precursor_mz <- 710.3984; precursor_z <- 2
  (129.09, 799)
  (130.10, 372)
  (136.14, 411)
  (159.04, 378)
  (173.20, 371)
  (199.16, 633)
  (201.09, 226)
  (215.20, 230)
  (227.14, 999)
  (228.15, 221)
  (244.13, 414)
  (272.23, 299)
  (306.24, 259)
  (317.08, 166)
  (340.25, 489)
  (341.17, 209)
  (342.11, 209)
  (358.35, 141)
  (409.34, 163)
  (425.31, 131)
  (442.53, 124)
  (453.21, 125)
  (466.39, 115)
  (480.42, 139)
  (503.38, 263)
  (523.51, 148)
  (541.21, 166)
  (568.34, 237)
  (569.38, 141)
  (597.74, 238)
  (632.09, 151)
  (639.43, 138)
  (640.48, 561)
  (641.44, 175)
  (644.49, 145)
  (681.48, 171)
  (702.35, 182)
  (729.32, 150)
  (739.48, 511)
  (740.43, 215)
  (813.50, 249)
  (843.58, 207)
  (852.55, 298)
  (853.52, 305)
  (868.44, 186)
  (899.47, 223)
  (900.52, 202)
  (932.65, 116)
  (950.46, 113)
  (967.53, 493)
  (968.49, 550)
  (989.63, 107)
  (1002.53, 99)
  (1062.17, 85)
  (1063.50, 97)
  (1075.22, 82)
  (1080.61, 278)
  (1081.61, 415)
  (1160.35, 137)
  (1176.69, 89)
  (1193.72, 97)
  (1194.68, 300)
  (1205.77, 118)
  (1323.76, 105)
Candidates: {"PEILDLVHSALGR": 0.99}
Modifications: none; Precursor mass error: -4.2 ppm; Intensity explained: 38%; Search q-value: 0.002; Taxon: Mus musculus; Cleavage: one end was not made by the enzyme
Ions assigned: 199.16 -> a2, 215.20 -> y2-NH3, 227.14 -> b2, 340.25 -> b3, 425.31 -> a4, 453.21 -> b4, 503.38 -> y5, 568.34 -> b5, 640.48 -> y6, 641.44 -> y6 M+1, 681.48 -> b6, 739.48 -> y7, 740.43 -> y7 M+1, 852.55 -> y8, 899.47 -> b8-H2O, 967.53 -> y9, 1080.61 -> y10, 1176.69 -> y11-NH3, 1193.72 -> y11

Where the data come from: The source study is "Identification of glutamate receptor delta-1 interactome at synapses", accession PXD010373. The sample was taken from Mus musculus. Peptides were produced with trypsin as the protease. How were the spectra acquired? On Orbitrap Fusion Lumos, using HCD. Fragment masses are of low resolution, good to about 0.5 m/z.